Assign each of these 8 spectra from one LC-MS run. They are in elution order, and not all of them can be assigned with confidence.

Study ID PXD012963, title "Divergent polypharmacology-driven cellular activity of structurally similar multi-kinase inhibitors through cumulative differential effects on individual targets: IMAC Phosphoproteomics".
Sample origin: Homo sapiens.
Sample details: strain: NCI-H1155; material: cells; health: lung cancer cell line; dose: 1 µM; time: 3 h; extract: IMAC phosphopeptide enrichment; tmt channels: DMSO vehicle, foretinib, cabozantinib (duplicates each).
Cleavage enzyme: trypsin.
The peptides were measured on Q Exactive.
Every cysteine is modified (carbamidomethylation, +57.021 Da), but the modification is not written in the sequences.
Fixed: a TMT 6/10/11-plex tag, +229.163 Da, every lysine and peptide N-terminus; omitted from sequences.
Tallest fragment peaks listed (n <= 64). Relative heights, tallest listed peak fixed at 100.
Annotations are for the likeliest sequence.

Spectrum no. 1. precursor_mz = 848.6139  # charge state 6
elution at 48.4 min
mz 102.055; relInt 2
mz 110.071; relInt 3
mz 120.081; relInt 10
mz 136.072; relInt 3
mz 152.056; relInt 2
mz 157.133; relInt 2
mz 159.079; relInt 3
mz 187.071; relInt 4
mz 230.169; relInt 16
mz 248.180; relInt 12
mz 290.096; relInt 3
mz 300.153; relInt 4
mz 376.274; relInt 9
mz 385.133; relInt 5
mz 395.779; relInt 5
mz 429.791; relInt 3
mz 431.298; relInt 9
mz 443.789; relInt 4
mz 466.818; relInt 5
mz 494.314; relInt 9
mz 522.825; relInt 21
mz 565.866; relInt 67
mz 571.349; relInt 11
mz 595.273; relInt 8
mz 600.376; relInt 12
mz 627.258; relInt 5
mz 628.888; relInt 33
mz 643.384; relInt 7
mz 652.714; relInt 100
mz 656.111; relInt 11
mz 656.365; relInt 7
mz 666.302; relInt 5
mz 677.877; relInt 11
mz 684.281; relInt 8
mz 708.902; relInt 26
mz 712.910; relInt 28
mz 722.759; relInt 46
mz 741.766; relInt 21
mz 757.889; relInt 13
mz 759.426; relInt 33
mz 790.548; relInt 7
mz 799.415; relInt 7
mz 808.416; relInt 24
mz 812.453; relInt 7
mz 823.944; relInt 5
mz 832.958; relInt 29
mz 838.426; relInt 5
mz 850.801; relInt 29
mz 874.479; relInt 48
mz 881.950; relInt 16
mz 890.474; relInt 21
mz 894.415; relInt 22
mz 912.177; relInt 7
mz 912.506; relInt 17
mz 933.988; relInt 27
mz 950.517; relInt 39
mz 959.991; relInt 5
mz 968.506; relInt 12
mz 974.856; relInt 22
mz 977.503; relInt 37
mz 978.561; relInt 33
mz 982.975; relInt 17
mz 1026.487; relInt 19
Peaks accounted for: {"y1+ +K": 376.274, "y3+ +GK": 790.548, "y3++": 395.779, "y4++ +A": 431.298, "y5++ +A": 466.818, "y7++ +PT": 565.866, "y9++ +GS[Phospho]": 677.877, "y10++ +C": 757.889, "y11++ +T": 808.416, "y12++ +F": 881.950, "y14++ +SD": 982.975, "y15++ +S": 1026.487, "b4++": 443.789, "b5++ +T": 494.314, "b6++ +G": 522.825, "b7++ +P": 571.349, "b10++ +PAD": 712.910, "b13++ +SSK": 978.561, "b13+++": 652.714, "b15+++ +PI": 722.759, "b16+++ +G": 741.766, "b18+++ +PD": 812.453, "b19+++ +D": 850.801, "b20+++ +A": 874.479, "b21+++ +I": 912.177, "b22+++ +D": 950.517, "y8-H3PO4++": 600.376, "y9-H3PO4++": 628.888, "y10-H3PO4++": 708.902, "y11-H3PO4++": 759.426, "y11-H2O++": 799.415, "y12-H3PO4++": 832.958, "y13-H3PO4++": 890.474, "y14-H3PO4++": 933.988, "y15-H3PO4++": 977.503, "int EG": 187.071, "int DSS": 290.096, "int EGI": 300.153, "int GPDD": 385.133, "int PIGPDD": 595.273, "int PDDAID": 627.258, "Imm-E": 102.055, "Imm-F": 120.081, "whole tag": 230.169, "b21+++ M+1": 912.506}
Putative peptide: KEGITGPPADSSKPIGPDDAIDALSSDFTCGS[Phospho]PTAAGKK picked at isotope +2
Conf.: 98%
Elemental formula: C204[13C]20H365N49[15N]5O74PS; Calculated monoisotopic mass: 5083.6439 Da; From protein: Calpastatin (CAST, P20810); Residues the ladder does not order: K1-I4, P8-D10, S11-K13, P14-I15, P17-D18, A23-L24, S26-D27, G31-S32, P33-T34, G37-K38

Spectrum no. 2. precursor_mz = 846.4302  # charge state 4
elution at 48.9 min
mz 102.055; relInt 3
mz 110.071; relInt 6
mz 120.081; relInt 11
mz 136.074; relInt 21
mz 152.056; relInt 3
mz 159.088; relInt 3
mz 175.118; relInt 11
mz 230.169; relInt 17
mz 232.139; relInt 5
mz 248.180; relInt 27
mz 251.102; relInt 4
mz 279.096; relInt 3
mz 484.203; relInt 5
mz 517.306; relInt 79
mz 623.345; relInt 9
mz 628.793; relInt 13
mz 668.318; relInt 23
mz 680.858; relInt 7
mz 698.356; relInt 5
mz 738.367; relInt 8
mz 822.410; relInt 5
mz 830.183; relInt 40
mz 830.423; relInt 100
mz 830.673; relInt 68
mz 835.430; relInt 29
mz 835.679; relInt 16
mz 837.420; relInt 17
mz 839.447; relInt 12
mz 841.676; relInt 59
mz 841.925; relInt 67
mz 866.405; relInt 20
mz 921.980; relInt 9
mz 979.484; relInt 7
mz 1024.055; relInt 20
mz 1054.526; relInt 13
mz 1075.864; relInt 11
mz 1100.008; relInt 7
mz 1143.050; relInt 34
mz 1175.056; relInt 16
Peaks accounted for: {"y1+ +R": 175.118, "y7+": 822.410, "y18++": 1175.056, "b5++": 517.306, "b7++ +PD": 623.345, "b8++ +D": 680.858, "b9++ +D": 738.367, "y18-CH4SO++": 1143.050, "parent-CH4SO++++": 830.183, "parent-H2O++++": 841.676, "parent-NH3++++": 841.925, "Imm-F": 120.081, "whole tag": 230.169}
Putative peptide: FSPKDPDDDKFFQSAM[Oxidation]SICSSLR picked at isotope +1
Conf.: 85%
Elemental formula: C140[13C]12H236N33[15N]3O46S2; Calculated monoisotopic mass: 3380.6989 Da; From protein: Small ribosomal subunit protein mS39 (PTCD3, Q96EY7); Residues the ladder does not order: F1-D5, P6-D7, K10-M16, S17-L22

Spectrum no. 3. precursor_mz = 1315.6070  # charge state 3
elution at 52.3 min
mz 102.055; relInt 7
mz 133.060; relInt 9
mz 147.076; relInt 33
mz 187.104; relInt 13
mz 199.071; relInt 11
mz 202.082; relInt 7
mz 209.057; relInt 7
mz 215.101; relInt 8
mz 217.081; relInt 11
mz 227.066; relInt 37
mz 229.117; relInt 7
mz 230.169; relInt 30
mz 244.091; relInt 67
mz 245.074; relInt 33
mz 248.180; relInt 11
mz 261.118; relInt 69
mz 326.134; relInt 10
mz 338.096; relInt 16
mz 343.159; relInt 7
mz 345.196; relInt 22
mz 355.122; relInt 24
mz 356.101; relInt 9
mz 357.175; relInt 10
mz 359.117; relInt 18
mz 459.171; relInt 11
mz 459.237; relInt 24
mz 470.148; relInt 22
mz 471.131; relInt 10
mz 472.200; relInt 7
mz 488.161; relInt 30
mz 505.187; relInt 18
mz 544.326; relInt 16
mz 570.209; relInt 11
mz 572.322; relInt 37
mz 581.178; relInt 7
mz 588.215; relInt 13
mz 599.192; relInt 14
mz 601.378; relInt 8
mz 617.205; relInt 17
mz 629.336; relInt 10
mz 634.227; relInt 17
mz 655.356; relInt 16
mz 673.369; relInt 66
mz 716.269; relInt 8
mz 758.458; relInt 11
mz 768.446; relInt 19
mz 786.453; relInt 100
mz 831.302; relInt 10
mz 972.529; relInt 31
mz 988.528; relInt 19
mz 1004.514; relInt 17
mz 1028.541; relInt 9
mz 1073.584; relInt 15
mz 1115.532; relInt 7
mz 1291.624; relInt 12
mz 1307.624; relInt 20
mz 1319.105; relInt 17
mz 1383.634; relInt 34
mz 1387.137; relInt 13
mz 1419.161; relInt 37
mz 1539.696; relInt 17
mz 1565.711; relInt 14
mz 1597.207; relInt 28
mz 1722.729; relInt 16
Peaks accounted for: none
Putative peptide: no reliable match

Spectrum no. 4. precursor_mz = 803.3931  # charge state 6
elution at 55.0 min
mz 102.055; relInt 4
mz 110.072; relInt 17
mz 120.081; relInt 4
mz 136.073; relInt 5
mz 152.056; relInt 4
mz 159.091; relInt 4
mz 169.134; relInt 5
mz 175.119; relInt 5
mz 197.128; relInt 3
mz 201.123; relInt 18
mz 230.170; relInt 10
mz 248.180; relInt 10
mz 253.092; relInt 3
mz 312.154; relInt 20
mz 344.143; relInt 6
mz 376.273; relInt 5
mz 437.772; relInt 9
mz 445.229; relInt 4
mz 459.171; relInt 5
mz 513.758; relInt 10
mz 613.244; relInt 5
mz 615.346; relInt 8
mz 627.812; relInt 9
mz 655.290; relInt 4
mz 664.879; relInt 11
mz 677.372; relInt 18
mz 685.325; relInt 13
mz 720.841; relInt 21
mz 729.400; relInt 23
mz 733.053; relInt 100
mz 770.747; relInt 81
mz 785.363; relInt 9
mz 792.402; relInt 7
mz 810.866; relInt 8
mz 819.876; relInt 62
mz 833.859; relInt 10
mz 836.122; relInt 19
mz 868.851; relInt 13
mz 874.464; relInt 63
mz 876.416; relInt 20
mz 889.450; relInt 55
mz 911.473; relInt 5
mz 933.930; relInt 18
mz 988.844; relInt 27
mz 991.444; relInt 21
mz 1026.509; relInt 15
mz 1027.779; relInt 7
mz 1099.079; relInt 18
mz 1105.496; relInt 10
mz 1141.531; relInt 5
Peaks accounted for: {"y1+ +R": 175.119, "y5+": 677.372, "y6+ +D": 792.402, "y7+ +P": 889.450, "y7++": 445.229, "y8+ +H": 1026.509, "y8++": 513.758, "y9+ +D": 1141.531, "y10++ +L": 627.812, "y11++ +D": 685.325, "y12++ +A": 720.841, "y13++ +E": 785.363, "b4++": 437.772, "b8++": 615.346, "b9++ +V": 664.879, "b10++ +E": 729.400, "b16++": 1099.079, "b16+++": 733.053, "b17+++ +L": 770.747, "b19+++ +PV": 836.122, "b20+++ +D": 874.464, "b23+++ +LDD": 988.844, "y14-H3PO4++": 819.876, "y15-H3PO4++": 876.416, "y16-H3PO4++": 933.930, "y17-H3PO4++": 991.444, "y19-H3PO4++": 1105.496, "int PV-CO": 169.134, "int PV": 197.128, "int DH": 253.092, "int PVD": 312.154, "int DLD": 344.143, "int DLDD": 459.171, "int PVDLDD": 655.290, "Imm-E": 102.055, "Imm-H": 110.072, "Imm-F": 120.081, "whole tag": 230.170}
Putative peptide: TGEKPNGSVEPERELDLPVDLDDIS[Phospho]EADLDHPDLFQNR picked at isotope +2
Conf.: 99%
Elemental formula: C198[13C]8H325N52[15N]2O76P; Calculated monoisotopic mass: 4812.3173 Da; From protein: Secretogranin-2 (SCG2, P13521); Residues the ladder does not order: T1-K4, P5-S8, P11-D16, P18-V19, L21-D23, I24-S25, L34-N37

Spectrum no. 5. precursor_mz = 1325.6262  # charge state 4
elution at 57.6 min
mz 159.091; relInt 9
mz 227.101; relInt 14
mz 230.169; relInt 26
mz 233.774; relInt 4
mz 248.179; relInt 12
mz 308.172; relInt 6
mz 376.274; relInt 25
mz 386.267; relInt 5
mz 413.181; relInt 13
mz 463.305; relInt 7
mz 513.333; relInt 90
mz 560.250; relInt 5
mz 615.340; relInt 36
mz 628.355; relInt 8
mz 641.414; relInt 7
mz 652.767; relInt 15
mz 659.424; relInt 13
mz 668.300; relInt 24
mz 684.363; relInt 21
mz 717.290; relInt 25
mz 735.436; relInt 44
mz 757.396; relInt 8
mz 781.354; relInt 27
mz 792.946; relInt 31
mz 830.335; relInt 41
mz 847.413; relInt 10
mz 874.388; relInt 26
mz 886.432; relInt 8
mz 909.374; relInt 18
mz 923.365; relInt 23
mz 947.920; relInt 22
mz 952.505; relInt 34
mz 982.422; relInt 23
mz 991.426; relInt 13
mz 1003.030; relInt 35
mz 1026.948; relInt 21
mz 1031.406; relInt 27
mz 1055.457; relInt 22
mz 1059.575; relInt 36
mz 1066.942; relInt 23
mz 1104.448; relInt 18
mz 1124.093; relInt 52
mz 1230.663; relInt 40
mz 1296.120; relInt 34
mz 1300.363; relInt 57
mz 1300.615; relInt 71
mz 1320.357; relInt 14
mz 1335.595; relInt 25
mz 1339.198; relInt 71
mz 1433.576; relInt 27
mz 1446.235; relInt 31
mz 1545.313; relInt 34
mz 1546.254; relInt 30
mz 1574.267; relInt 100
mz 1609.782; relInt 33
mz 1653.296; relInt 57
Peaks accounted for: {"y1+ +K": 376.274, "y2+ +H": 513.333, "y3+ +D": 628.355, "y4+ +E": 757.396, "y5+ +E": 886.432, "y8++ +KIL": 735.436, "y9++ +D": 792.946, "y12++ +GFD": 952.505, "y13++ +T": 1003.030, "y14++ +L": 1059.575, "y15++ +E": 1124.093, "y19++": 1339.198, "b1+ +R": 386.267, "b3+ +ND": 615.340, "b3++": 308.172, "b8++": 652.767, "b9+ +E": 1433.576, "b9++": 717.290, "b11++ +PE": 830.335, "b12++ +W": 923.365, "b16++": 1104.448, "b4-H2O+": 684.363, "b5-H2O+": 847.413, "b9-H3PO4+": 1335.595, "b9-H3PO4++": 668.300, "b11-H3PO4++": 781.354, "b12-H3PO4++": 874.388, "b13-H3PO4++": 947.920, "b14-H3PO4++": 991.426, "b14-H2O++": 1031.406, "b15-H3PO4++": 1026.948, "b15-H2O++": 1066.942, "b16-H3PO4++": 1055.457, "parent-H3PO4++++": 1300.615, "int EP": 227.101, "int PEW": 413.181, "int PEWF": 560.250, "Imm-W": 159.091, "whole tag": 230.169}
Putative peptide: RNDSYT[Phospho]EEEPEWFSAGPTSQSETIELTGFDDKILEEDHK picked at isotope +2
Conf.: 50%
Other possibilities: RNDS[Phospho]YTEEEPEWFSAGPTSQSETIELTGFDDKILEEDHK picked at isotope +2 (45%)
Too few site-determining ions to place the modification firmly.
From protein: Eukaryotic translation initiation factor 4E transporter (EIF4ENIF1, Q9NRA8)

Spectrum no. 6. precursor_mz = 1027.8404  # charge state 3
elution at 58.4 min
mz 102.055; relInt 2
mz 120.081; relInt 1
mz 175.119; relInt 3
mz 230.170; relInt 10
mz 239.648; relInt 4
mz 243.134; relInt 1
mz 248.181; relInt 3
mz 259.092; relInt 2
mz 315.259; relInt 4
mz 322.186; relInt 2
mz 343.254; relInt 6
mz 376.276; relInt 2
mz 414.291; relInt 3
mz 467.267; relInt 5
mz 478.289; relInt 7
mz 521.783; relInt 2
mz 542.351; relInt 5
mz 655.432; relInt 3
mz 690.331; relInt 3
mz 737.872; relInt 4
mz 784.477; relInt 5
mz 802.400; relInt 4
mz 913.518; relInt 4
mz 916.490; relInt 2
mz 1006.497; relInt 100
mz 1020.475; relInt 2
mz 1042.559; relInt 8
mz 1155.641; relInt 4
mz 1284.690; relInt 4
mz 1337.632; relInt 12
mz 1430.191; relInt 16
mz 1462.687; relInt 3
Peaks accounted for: {"y1+ +R": 175.119, "y2+ +F": 322.186, "y3+ +R": 478.289, "y3++": 239.648, "y7++": 467.267, "b1+ +I": 343.254, "b2+ +A": 414.291, "b3+ +Q": 542.351, "b4+ +L": 655.432, "b5+ +E": 784.477, "b6+ +E": 913.518, "b7+ +E": 1042.559, "b8+ +L": 1155.641, "b9+ +E": 1284.690, "y5-NH3+": 690.331, "y7-NH3+": 916.490, "a1+": 315.259, "Imm-E": 102.055, "Imm-F": 120.081, "whole tag": 230.170}
Putative peptide: IAQLEEELEEEQSNM[Oxidation]ELLNDRFR picked at isotope +1
Conf.: 65%
Other possibilities: IAQLEEELEEEQSN[Deamidated]M[Oxidation]ELLNDRFR (25%); IAQLEEELEEEQ[Deamidated]SNM[Oxidation]ELLNDRFR (5%)
The 1 Da shift has two readings: isotope or deamidation.
From protein: Myosin-10 (MYH10, P35580)

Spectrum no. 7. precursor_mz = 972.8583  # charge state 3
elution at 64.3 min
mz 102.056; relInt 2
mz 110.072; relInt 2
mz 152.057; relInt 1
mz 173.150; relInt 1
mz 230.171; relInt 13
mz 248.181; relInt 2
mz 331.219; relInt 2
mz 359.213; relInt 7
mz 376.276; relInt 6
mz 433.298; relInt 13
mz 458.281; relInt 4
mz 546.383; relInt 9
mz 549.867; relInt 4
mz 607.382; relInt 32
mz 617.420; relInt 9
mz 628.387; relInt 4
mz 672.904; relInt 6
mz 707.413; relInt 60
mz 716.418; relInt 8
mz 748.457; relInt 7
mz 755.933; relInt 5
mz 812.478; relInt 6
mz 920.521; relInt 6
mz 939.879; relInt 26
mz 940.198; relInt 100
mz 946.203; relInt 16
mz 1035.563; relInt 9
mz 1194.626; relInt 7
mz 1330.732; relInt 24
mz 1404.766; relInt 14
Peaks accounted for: {"y1+ +K": 376.276, "y2+ +G": 433.298, "y3+ +L": 546.383, "y4+ +A": 617.420, "y5+ +M": 748.457, "y9+": 1194.626, "y11+ +PL": 1404.766, "b1+ +E": 359.213, "b2+ +V": 458.281, "b4+ +GL": 628.387, "b6++ +LK": 549.867, "b7++ +D": 607.382, "b8++ +M": 672.904, "b9-H3PO4++": 707.413, "b10-H3PO4++": 755.933, "b11-H3PO4++": 812.478, "b13-H3PO4++": 920.521, "b15-H3PO4++": 1035.563, "a1+": 331.219, "Imm-E": 102.056, "whole tag": 230.171}
Putative peptide: EVGLLKDMS[Phospho]PLSETEMALGK picked at isotope +1
Conf.: 99%
Elemental formula: C116[13C]12H219N25[15N]3O41PS2; Calculated monoisotopic mass: 2914.5405 Da; From protein: Microtubule-associated protein 4 (MAP4, P27816); Residues the ladder does not order: G3-L4, L5-K6, P10-L11, S12-E15

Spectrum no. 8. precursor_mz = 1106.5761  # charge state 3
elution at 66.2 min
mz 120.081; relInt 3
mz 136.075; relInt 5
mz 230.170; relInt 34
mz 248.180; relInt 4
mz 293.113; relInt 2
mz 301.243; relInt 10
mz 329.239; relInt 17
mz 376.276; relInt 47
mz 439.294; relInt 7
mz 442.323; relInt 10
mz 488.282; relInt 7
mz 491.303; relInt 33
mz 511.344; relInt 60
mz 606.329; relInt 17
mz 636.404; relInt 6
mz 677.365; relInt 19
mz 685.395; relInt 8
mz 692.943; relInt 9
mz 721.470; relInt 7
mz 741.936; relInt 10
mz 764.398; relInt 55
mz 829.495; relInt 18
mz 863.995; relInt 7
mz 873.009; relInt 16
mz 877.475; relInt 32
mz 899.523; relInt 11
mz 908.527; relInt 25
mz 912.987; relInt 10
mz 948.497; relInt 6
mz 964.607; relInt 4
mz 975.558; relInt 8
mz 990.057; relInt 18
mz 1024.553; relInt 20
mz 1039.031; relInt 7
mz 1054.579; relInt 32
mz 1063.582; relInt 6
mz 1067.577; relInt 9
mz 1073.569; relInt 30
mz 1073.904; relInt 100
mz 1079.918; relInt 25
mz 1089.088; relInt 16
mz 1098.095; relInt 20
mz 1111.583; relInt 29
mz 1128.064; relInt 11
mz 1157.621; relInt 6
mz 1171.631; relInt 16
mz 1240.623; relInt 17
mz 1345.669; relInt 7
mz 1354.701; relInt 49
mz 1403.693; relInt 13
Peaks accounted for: {"y1+ +K": 376.276, "y2+ +D": 491.303, "y3+ +D": 606.329, "y4+ +A": 677.365, "y5+ +S": 764.398, "y6+ +L": 877.475, "y7+ +F": 1024.553, "y8+ +S": 1111.583, "y9+ +E": 1240.623, "y10+ +Y": 1403.693, "y19++": 1128.064, "y23++": 1354.701, "b1+ +V": 329.239, "b2+ +L": 442.323, "b6+": 975.558, "b6++": 488.282, "b10++": 685.395, "b11++ +I": 741.936, "b3-H3PO4+": 511.344, "b6-H3PO4++": 439.294, "b7-H3PO4+": 964.607, "b10-H3PO4++": 636.404, "b11-H3PO4++": 692.943, "b14-H3PO4++": 829.495, "b15-H3PO4++": 873.009, "b15-H2O++": 912.987, "b16-H3PO4++": 908.527, "b17-H3PO4++": 990.057, "b18-H3PO4++": 1054.579, "b19-H3PO4++": 1098.095, "b20-H3PO4++": 1171.631, "a1+": 301.243, "int YE": 293.113, "Imm-F": 120.081, "Imm-Y": 136.075, "whole tag": 230.170}
Putative peptide: VLS[Phospho]PLRSPPLIGSESAYESFLSADDK picked at isotope +1
Conf.: 99%
Elemental formula: C140[13C]8H237N32[15N]2O49P; Calculated monoisotopic mass: 3315.7045 Da; From protein: Microtubule-associated protein 1B (MAP1B, P46821); Residues the ladder does not order: P4-R6, P8-L10, G12-A16